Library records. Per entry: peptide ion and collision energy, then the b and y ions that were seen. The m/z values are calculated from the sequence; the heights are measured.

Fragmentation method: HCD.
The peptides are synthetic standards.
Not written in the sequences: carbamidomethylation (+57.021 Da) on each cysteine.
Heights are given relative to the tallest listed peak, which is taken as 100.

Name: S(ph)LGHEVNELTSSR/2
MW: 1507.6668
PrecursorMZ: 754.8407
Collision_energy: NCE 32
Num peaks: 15
175.119 8 y1+
262.151 5 y2+
450.231 18 y4+
475.170 6 b4+
563.315 21 y5+
586.289 85 y10++
604.213 4 b5+
614.799 29 y11++
671.341 8 y12++
692.357 17 y6+
806.400 74 y7+
905.469 100 y8+
1034.511 91 y9+
1171.570 16 y10+
1228.592 6 y11+

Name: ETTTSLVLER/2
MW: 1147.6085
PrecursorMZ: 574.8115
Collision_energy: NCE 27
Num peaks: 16
175.119 13 y1+
231.098 17 b2+
304.162 20 y2+
332.145 3 b3+
409.243 4 y7++
417.246 66 y3+
433.193 2 b4+
459.766 4 y8++
510.290 2 y9++
516.314 81 y4+
629.398 63 y5+
716.430 100 y6+
817.478 54 y7+
845.461 1 b8+
918.525 56 y8+
1019.573 3 y9+

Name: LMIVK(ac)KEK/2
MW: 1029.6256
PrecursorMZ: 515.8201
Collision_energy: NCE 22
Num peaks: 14
147.113 22 y1+
245.132 67 b2+
276.155 7 y2+
358.216 18 b3+
393.758 70 y6++
404.250 6 y3+
457.284 5 b4+
459.278 38 y7++
574.356 24 y4+
627.390 5 b5+
673.424 51 y5+
755.485 4 b6+
786.508 100 y6+
917.549 10 y7+

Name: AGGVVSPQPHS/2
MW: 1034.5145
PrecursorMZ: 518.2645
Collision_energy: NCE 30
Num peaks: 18
106.050 3 y1+
129.066 6 b2+
186.087 33 b3+
243.109 7 y2+
283.140 9 y5++
285.156 71 b4+
326.656 2 y6++
340.162 95 y3+
376.190 3 y7++
384.224 12 b5+
468.220 6 y4+
471.256 5 b6+
565.273 73 y5+
652.305 99 y6+
751.373 100 y7+
850.442 2 y8+
907.463 4 y9+
964.485 3 y10+